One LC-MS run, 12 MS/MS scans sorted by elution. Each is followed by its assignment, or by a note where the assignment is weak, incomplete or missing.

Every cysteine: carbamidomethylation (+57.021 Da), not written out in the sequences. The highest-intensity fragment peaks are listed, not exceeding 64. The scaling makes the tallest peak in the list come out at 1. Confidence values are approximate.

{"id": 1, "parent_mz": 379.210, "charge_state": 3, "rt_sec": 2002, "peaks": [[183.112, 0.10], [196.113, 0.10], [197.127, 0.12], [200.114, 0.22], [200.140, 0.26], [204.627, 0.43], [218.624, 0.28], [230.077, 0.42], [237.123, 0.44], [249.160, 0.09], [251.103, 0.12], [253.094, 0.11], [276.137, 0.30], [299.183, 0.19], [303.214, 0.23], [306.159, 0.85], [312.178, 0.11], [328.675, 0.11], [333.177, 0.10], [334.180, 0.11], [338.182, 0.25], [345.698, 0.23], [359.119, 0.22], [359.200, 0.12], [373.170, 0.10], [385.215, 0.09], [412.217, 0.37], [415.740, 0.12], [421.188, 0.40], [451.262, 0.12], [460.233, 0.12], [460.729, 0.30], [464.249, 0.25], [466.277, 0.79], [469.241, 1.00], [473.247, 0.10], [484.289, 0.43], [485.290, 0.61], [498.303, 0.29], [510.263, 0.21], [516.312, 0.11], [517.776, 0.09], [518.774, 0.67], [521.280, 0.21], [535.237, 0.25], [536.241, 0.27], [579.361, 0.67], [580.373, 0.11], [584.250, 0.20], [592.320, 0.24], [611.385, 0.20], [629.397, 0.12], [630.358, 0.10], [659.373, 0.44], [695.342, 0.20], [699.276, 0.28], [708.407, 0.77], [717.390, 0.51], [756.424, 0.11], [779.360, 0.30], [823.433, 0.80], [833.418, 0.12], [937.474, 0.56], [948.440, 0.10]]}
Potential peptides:
1. VVNDELYRK | firm
Formula: C50H82N14O16 | Theoretical neutral mass: 1134.6033 Da | Explained intensity: 38% | Taxon: Homo sapiens | Observed mass: 1134.608 Da
Identified fragments: y2 at 303.214, y5-H2O++ at 345.698, int NDE at 359.119, y6++ at 412.217, y7-H2O++ at 460.233, y7-NH3++ at 460.729, y3 at 466.277, y7++ at 469.241, y8-NH3++ at 510.263, y8++ at 518.774, y4 at 579.361, y5 at 708.407, y6 at 823.433, y7 at 937.474

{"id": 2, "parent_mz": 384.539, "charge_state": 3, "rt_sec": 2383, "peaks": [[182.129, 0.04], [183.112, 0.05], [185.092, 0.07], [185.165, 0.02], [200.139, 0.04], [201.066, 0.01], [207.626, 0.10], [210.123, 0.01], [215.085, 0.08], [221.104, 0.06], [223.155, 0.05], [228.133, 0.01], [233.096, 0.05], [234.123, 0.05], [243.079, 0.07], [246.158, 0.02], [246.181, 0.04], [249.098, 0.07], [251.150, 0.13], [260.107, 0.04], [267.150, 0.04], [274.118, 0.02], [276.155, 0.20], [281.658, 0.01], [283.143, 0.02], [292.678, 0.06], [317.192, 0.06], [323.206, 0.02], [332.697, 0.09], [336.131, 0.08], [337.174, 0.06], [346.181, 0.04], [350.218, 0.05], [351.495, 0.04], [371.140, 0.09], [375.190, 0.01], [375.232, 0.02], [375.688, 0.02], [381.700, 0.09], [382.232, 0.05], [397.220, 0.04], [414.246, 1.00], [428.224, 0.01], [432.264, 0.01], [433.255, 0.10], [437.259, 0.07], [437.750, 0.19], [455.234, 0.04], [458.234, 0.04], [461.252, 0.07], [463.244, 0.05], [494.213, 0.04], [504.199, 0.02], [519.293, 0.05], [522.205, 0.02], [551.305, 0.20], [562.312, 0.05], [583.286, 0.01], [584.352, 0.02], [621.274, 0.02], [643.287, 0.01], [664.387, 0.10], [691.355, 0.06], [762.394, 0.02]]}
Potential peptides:
1. QMQ[Deamidated]VLHPAAR | fair
2. Q[Deamidated]MQVLHPAAR | speculative
The site of the modification is ambiguous.
Taxon: Homo sapiens | Observed mass: 1150.595 Da
Identified fragments, taking the likeliest candidate: y4++ at 207.626, int LH-CO at 223.155, b2-NH3 at 243.079, y2 at 246.158, int LH at 251.150, b2 at 260.107, y5++ at 276.155, y3 at 317.192, y6++ at 332.697, int VLH at 350.218, b3-H2O at 371.140, y7++ at 382.232, y4-NH3 at 397.220, y4 at 414.246, y5 at 551.305, b5-H2O at 583.286, y6 at 664.387
Probable second peptide in the scan: EDFAEVCKR [z=3] - y3 at 463.244, y4 at 562.312, y5 at 691.355, y6 at 762.394

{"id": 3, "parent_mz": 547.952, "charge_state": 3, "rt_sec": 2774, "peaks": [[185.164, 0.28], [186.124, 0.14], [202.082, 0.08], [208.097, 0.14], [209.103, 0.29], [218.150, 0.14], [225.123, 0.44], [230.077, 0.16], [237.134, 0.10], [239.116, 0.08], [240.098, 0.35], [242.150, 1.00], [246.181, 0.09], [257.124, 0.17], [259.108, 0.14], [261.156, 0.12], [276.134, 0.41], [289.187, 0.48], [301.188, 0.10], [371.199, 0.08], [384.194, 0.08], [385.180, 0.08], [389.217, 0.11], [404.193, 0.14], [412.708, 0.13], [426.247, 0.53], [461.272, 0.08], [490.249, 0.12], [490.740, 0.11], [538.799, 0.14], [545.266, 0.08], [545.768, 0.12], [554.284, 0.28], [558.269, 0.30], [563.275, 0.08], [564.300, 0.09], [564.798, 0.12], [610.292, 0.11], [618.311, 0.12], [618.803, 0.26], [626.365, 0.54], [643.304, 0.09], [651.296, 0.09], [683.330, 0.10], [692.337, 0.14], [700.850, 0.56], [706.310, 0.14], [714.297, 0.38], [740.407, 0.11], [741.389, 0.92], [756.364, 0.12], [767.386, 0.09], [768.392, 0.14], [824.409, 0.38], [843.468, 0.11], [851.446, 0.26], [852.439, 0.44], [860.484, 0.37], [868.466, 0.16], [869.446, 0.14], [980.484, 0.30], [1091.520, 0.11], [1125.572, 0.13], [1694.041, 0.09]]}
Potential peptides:
1. LQFQQQQN[Deamidated]SIHAAK | good
Formula: C71H112N22O23 | Theoretical neutral mass: 1640.8271 Da | Explained intensity: 57% | Taxon: Homo sapiens | Observed mass: 1640.834 Da
Identified fragments: int HA at 209.103, y2 at 218.150, b2-NH3 at 225.123, b2 at 242.150, int QQ at 257.124, int QF at 276.134, y3 at 289.187, y7++ at 371.199, int QQQ at 385.180, b3 at 389.217, int QFQ at 404.193, y4 at 426.247, y9-H2O++ at 490.249, y9-NH3++ at 490.740, y10-H2O++ at 554.284, y11-H2O++ at 618.311, y11-NH3++ at 618.803, y6 at 626.365, y12-NH3++ at 692.337, y12++ at 700.850, y7 at 741.389, b6-NH3 at 756.364, y8-H2O at 851.446, y8 at 869.446, y9-NH3 at 980.484, y10 at 1125.572

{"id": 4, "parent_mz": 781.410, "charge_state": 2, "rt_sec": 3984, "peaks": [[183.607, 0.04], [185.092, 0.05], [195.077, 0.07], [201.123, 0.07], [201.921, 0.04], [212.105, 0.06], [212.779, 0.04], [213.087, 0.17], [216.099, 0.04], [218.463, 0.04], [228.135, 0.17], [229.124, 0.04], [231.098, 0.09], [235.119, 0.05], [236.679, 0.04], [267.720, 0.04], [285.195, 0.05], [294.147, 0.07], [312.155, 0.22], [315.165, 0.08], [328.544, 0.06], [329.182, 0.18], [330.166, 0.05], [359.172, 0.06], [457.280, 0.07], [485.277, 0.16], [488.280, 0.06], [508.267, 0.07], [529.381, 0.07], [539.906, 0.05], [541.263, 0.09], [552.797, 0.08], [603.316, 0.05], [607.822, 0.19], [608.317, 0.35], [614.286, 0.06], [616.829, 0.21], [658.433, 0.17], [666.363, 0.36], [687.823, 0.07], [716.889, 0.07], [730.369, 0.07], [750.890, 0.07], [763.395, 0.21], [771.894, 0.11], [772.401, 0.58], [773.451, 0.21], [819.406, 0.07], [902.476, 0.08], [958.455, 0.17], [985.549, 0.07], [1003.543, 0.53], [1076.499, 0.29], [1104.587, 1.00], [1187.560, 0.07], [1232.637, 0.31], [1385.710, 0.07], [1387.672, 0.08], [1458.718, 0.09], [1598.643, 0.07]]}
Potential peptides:
1. ETVQTTEDQ[Deamidated]ILKR | firm
Formula: C65H112N18O26 | Theoretical neutral mass: 1560.7995 Da | Explained intensity: 65% | Taxon: Homo sapiens | Observed mass: 1560.805 Da
Identified fragments: int TV at 201.123, b2-H2O at 213.087, int VQ at 228.135, b2 at 231.098, b3-H2O at 312.155, int TVQ at 329.182, b3 at 330.166, y4 at 529.381, b5-H2O at 541.263, y9++ at 552.797, y10-H2O++ at 607.822, y10-NH3++ at 608.317, y10++ at 616.829, y5 at 658.433, y11++ at 666.363, y12++ at 716.889, p-H2O++ at 772.401, y6 at 773.451, y8-H2O at 985.549, y8 at 1003.543, y9 at 1104.587, y10 at 1232.637, b12 at 1387.672

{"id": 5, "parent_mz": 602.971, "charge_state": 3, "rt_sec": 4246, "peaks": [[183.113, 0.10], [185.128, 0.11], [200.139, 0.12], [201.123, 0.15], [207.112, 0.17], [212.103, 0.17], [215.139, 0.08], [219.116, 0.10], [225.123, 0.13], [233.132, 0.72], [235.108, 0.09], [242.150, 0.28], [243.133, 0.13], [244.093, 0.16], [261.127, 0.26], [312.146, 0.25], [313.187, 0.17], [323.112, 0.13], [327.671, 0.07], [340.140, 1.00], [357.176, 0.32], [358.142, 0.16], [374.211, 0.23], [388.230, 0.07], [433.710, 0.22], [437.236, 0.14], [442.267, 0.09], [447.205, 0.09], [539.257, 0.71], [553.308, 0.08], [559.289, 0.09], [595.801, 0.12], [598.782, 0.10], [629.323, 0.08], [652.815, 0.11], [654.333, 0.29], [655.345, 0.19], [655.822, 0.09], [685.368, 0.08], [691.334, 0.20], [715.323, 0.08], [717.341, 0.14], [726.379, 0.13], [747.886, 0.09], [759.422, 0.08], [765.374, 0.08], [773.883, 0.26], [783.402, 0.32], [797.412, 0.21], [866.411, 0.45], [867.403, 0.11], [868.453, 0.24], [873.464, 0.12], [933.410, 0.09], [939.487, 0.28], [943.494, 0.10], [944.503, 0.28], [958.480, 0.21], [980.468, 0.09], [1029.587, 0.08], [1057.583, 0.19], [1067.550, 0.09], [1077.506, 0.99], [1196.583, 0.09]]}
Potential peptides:
1. M[Oxidation]ILENIPNPDHEVNR | firm
Formula: C76H123N23O26S | Theoretical neutral mass: 1805.8730 Da | Explained intensity: 40% | Taxon: Homo sapiens | Observed mass: 1805.891 Da
Identified fragments: a2 at 233.132, b2 at 261.127, y5++ at 327.671, int LEN at 357.176, b3 at 374.211, y3 at 388.230, y7++ at 433.710, y9++ at 539.257, y10++ at 595.801, y11++ at 652.815, y5 at 654.333, y12++ at 717.341, y13-NH3++ at 765.374, y13++ at 773.883, y7 at 866.411, y9 at 1077.506

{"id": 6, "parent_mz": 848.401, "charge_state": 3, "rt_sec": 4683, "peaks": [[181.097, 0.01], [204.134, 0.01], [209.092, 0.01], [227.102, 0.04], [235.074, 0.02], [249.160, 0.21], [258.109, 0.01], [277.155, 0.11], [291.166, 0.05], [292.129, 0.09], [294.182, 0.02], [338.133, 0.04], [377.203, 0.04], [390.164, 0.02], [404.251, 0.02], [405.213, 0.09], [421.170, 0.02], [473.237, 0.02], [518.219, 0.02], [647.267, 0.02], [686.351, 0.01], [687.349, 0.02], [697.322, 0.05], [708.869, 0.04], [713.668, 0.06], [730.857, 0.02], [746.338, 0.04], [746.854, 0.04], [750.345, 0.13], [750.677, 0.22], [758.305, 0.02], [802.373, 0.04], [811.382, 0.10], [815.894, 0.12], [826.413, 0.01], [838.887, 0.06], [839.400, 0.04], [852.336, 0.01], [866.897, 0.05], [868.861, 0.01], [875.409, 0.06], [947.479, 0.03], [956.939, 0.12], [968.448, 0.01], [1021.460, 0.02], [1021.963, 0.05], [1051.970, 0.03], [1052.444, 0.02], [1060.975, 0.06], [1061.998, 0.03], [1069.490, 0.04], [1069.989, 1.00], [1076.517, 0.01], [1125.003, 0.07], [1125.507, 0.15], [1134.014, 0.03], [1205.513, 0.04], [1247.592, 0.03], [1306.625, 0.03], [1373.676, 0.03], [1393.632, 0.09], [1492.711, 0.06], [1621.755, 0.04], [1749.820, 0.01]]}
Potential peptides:
1. LYQPEYQEVSTEEQ[Deamidated]REEISGK | firm
Formula: C109H167N27O43 | Theoretical neutral mass: 2542.1711 Da | Explained intensity: 70% | Taxon: Homo sapiens | Observed mass: 2542.181 Da
Identified fragments: y2 at 204.134, int PE-H2O at 209.092, int PE at 227.102, a2 at 249.160, int QE at 258.109, b2 at 277.155, y3 at 291.166, int YQ at 292.129, int PEY at 390.164, y4 at 404.251, b3 at 405.213, int EYQ at 421.170, int PEYQE at 647.267, y12++ at 697.322, int PEYQEV at 746.338, y13++ at 746.854, y14-H2O++ at 802.373, y14++ at 811.382, y15-NH3++ at 866.897, y15++ at 875.409, y8 at 947.479, y16++ at 956.939, y17++ at 1021.460, y18-H2O++ at 1060.975, y18++ at 1069.989, y9 at 1076.517, y19-H2O++ at 1125.003, y19-NH3++ at 1125.507, y19++ at 1134.014, y11 at 1306.625, y12 at 1393.632, y13 at 1492.711, y14 at 1621.755, y15 at 1749.820

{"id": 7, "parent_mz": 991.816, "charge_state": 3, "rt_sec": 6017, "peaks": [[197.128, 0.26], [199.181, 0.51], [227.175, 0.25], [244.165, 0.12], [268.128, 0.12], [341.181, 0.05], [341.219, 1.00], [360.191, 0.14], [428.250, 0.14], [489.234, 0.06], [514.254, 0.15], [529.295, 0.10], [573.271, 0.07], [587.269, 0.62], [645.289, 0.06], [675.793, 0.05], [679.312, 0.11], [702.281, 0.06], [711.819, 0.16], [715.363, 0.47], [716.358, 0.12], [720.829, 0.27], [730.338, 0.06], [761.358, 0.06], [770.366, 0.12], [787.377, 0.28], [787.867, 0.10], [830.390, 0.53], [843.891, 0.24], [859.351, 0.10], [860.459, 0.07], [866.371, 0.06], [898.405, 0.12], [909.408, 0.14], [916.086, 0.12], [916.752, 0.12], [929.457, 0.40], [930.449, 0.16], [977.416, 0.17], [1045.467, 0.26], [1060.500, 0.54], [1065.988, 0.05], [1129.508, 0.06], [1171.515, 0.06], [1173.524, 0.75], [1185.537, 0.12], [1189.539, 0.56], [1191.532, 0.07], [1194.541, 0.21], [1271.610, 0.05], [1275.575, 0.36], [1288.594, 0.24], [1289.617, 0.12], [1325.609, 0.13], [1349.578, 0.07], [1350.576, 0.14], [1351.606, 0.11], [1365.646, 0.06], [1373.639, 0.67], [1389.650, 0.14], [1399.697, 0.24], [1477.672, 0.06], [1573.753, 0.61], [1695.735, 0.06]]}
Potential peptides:
1. ILPVYEQGSHFQPSTVEMVDGETSPPK at M+1 | good
Formula: C132H202N32O44S | Theoretical neutral mass: 2971.4273 Da | Explained intensity: 60% | Taxon: Homo sapiens | Observed mass: 2972.426 Da (M+1 peak)
Identified fragments: int PV at 197.128, a2 at 199.181, b2 at 227.175, y2 at 244.165, y3 at 341.219, int PVY at 360.191, y4 at 428.250, int PVYE at 489.234, int PSTVE at 514.254, y5 at 529.295, int PSTVEM at 645.289, y7 at 715.363, y14-NH3++ at 730.338, y15++ at 787.377, y8 at 830.390, y9 at 929.457, y10 at 1060.500, y11-H2O at 1171.515, y22-NH3++ at 1185.537, y11 at 1189.539, y23++ at 1275.575, y12 at 1288.594, y25++ at 1373.639, y13 at 1389.650, b12 at 1399.697, y15 at 1573.753

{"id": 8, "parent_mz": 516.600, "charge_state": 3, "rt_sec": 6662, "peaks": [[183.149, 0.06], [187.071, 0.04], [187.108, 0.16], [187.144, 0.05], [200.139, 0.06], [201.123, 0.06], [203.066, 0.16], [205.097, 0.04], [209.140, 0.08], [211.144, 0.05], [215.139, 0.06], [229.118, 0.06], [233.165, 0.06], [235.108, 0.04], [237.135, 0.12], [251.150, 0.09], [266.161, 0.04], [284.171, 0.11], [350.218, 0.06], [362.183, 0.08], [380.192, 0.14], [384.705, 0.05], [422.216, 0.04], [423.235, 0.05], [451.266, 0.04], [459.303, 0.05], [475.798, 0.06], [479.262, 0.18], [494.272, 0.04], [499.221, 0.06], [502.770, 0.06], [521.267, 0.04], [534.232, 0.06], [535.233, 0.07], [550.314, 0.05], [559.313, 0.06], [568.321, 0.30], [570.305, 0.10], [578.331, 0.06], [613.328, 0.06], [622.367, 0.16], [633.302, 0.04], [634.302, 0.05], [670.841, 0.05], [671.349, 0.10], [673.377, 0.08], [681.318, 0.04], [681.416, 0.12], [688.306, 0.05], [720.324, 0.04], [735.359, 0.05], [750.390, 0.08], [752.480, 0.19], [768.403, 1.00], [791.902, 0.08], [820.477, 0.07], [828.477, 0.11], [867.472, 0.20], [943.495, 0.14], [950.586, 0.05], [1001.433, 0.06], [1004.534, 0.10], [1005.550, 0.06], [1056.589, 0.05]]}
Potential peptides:
1. SDVQ[Deamidated]IHVPTFTFR | good
Formula: C71H106N18O21 | Theoretical neutral mass: 1546.7780 Da | Explained intensity: 40% | Taxon: Homo sapiens | Observed mass: 1546.778 Da
Identified fragments: b2 at 203.066, int IHV at 350.218, int Q[Deamidated]IH at 380.192, y6++ at 384.705, y3 at 423.235, int VQ[Deamidated]IH at 479.262, y8++ at 502.770, y9-H2O++ at 550.314, y9++ at 559.313, y4 at 570.305, y5 at 671.349, b6 at 681.318, y6-H2O at 750.390, y6 at 768.403, y7 at 867.472, y8 at 1004.534

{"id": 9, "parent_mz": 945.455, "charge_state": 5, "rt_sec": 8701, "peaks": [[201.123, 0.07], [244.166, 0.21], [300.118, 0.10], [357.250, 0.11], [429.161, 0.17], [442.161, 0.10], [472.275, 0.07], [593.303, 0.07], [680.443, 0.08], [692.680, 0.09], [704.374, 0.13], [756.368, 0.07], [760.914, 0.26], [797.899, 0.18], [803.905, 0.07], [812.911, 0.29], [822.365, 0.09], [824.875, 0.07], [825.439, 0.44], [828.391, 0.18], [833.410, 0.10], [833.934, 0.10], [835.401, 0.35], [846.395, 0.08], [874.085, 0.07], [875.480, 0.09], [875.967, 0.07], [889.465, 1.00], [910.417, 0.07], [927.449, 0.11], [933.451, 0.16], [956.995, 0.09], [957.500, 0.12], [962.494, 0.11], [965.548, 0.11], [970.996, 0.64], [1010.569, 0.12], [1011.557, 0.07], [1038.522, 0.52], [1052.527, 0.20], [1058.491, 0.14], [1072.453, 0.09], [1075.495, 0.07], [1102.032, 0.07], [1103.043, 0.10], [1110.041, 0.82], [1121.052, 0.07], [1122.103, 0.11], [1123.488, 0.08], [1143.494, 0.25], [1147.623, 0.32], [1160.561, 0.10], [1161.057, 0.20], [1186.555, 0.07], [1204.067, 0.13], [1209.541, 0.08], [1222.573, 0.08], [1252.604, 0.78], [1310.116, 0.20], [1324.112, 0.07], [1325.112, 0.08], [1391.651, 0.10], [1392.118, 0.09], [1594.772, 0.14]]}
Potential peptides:
1. RIEVEQALAHPYLEQYYDPSDEPIAEAPFKFDMELDDLPK at M+1 | good
Formula: C215H317N49O69S | Theoretical neutral mass: 4721.2523 Da | Explained intensity: 74% | Taxon: Homo sapiens | Observed mass: 4722.239 Da (M+1 peak)
Identified fragments: y2 at 244.166, int DPS at 300.118, y3 at 357.250, int PSDE at 429.161, int YYD at 442.161, y4 at 472.275, b15+++ at 593.303, y18+++ at 692.680, b12++ at 704.374, b13++ at 760.914, y13++ at 797.899, b14++ at 825.439, y14++ at 833.410, y22+++ at 835.401, b15++ at 889.465, y16++ at 933.451, b16-NH3++ at 962.494, b16++ at 970.996, b9 at 1010.569, y18++ at 1038.522, b17++ at 1052.527, y9-NH3 at 1058.491, y9 at 1075.495, y19++ at 1103.043, b18++ at 1110.041, b10 at 1147.623, y20++ at 1160.561, y20++ 13C at 1161.057, y21++ at 1204.067, y10 at 1222.573, y22++ at 1252.604, y23++ at 1310.116, b22++ at 1324.112, y24++ at 1391.651, y13 at 1594.772

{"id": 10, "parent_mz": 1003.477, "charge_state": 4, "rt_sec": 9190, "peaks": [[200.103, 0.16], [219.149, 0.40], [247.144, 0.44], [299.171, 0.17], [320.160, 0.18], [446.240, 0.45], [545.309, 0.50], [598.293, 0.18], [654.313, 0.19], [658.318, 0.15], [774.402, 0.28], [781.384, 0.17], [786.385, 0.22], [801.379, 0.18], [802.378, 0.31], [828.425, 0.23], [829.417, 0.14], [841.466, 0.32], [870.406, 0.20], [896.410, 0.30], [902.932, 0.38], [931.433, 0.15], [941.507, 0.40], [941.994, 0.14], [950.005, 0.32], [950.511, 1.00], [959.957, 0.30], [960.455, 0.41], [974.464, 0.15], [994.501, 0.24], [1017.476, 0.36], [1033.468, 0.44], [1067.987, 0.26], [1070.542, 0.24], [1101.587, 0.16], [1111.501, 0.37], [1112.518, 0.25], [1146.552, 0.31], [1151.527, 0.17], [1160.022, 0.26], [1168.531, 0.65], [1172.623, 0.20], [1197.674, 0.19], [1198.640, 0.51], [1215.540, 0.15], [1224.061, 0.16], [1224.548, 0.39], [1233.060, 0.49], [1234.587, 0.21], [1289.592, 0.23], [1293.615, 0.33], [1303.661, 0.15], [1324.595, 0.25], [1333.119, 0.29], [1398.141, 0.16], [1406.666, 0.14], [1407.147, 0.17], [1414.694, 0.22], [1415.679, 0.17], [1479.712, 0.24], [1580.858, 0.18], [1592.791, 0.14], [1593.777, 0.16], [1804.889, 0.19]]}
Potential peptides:
1. FVAQVGPEIEQFSIENSTDNPDLWFLHDQNSSAFK at M+1 | fair
2. FVAQVGPEIEQ[Deamidated]FSIENSTDNPDLWFLHDQNSSAFK | speculative
Either deamidation, or the instrument picked a heavier isotope.
Taxon: Homo sapiens | Observed mass: 4009.879 Da (M+1 peak)
Identified fragments, taking the likeliest candidate: int AQ at 200.103, a2 at 219.149, b2 at 247.144, int VAQ at 299.171, b4 at 446.240, b5 at 545.309, y7 at 781.384, b8 at 828.425, y8 at 896.410, y15++ at 902.932, b9 at 941.507, y16++ at 959.957, y16++ 13C at 960.455, y17++ at 1017.476, y9 at 1033.468, y18++ at 1067.987, b10 at 1070.542, y19++ at 1111.501, y10 at 1146.552, y20-NH3++ at 1160.022, y20++ at 1168.531, y21-H2O++ at 1224.061, y21-NH3++ at 1224.548, y21++ at 1233.060, y22++ at 1289.592, y11 at 1293.615, y23-NH3++ at 1324.595, y23++ at 1333.119, y24-NH3++ at 1398.141, y24++ at 1406.666, b13-H2O at 1414.694, b13-NH3 at 1415.679, y12 at 1479.712, y13 at 1592.791, y15 at 1804.889

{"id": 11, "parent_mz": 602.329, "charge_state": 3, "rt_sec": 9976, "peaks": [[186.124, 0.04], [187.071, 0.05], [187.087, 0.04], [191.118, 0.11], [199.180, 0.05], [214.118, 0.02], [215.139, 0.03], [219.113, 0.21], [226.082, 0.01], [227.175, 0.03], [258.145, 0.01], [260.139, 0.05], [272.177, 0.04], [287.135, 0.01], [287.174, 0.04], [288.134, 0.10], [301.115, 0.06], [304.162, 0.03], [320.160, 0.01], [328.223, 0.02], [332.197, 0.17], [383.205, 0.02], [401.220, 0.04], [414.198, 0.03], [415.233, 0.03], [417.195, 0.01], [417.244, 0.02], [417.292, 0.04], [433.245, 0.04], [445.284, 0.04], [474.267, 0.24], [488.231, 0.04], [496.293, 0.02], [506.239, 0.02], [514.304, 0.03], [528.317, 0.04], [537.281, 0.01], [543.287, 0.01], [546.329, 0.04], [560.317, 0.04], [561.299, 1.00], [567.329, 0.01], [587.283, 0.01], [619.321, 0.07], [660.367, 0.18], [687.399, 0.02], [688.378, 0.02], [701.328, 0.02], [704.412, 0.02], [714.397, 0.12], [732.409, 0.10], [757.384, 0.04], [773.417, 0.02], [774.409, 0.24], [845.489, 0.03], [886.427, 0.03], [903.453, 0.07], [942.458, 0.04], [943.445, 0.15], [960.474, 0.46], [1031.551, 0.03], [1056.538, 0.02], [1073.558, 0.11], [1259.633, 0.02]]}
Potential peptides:
1. FALITWIGENVSGLQ[Deamidated]R | firm
Formula: C83H129N21O24 | Theoretical neutral mass: 1803.9519 Da | Explained intensity: 88% | Taxon: Homo sapiens | Observed mass: 1803.965 Da
Identified fragments: int NV-CO at 186.124, int GE at 187.071, a2 at 191.118, int LI-CO at 199.180, int NV at 214.118, int IT at 215.139, b2 at 219.113, int LI at 227.175, int SGL at 258.145, int TW-CO at 260.139, y2-NH3 at 287.135, int TW at 288.134, int GEN at 301.115, y2 at 304.162, int LIT at 328.223, b3 at 332.197, int ITW-H2O at 383.205, int ITW at 401.220, int IGEN at 414.198, y3 at 417.244, b4 at 445.284, y4 at 474.267, int LITW at 514.304, b5-H2O at 528.317, y10++ at 537.281, y5-H2O at 543.287, b5 at 546.329, y5 at 561.299, y6 at 660.367, a6 at 704.412, b6-H2O at 714.397, b6 at 732.409, y7-NH3 at 757.384, y7 at 774.409, b7 at 845.489, y8-NH3 at 886.427, y8 at 903.453, y9-H2O at 942.458, y9-NH3 at 943.445, y9 at 960.474, b9 at 1031.551, y10-NH3 at 1056.538, y10 at 1073.558, y11 at 1259.633

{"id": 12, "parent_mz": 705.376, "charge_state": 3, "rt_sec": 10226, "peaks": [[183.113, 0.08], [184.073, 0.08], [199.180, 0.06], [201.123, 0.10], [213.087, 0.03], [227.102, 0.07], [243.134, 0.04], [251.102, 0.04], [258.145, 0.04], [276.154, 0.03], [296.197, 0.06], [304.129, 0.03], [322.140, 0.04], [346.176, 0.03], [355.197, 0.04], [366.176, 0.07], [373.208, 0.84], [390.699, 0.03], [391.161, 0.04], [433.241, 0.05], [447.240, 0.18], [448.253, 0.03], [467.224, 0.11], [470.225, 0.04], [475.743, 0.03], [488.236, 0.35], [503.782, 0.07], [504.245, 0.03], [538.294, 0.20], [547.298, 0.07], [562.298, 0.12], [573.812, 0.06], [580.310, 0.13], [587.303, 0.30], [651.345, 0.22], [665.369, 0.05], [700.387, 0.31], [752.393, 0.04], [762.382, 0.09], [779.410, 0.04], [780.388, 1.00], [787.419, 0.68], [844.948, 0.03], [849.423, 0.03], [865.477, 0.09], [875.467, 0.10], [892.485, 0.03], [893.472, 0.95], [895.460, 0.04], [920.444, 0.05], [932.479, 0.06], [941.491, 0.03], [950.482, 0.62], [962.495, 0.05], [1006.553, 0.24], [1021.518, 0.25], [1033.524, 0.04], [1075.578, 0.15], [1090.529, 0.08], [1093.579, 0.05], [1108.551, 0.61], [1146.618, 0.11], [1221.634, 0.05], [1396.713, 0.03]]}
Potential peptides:
1. DIHTLAQ[Deamidated]LISAYSLVDPEK | firm
Formula: C95H152N22O32 | Theoretical neutral mass: 2113.0943 Da | Explained intensity: 90% | Taxon: Homo sapiens | Observed mass: 2113.106 Da
Identified fragments: a2 at 201.123, int DP at 213.087, int PE at 227.102, int Q[Deamidated]L at 243.134, int YS at 251.102, y2-H2O at 258.145, y2 at 276.154, int SAY-H2O at 304.129, int SAY at 322.140, y3-H2O at 355.197, b3 at 366.176, y3 at 373.208, b7++ at 390.699, b8++ at 447.240, b4 at 467.224, y4-H2O at 470.225, y8++ at 475.743, y4 at 488.236, b9++ at 503.782, b10-H2O++ at 538.294, b10++ at 547.298, b5-H2O at 562.298, b11-H2O++ at 573.812, b5 at 580.310, y5 at 587.303, b6 at 651.345, y6 at 700.387, a7 at 752.393, b7-H2O at 762.382, b7 at 780.388, y7 at 787.419, a8 at 865.477, b8-H2O at 875.467, b8 at 893.472, y8-H2O at 932.479, y8 at 950.482, b9 at 1006.553, y9 at 1021.518, b10-H2O at 1075.578, b10 at 1093.579, y10 at 1108.551, b11-H2O at 1146.618, y11 at 1221.634, b13-H2O at 1396.713

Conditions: Origin (species): Homo sapiens. The digesting enzyme was trypsin. Precursors were fragmented using HCD.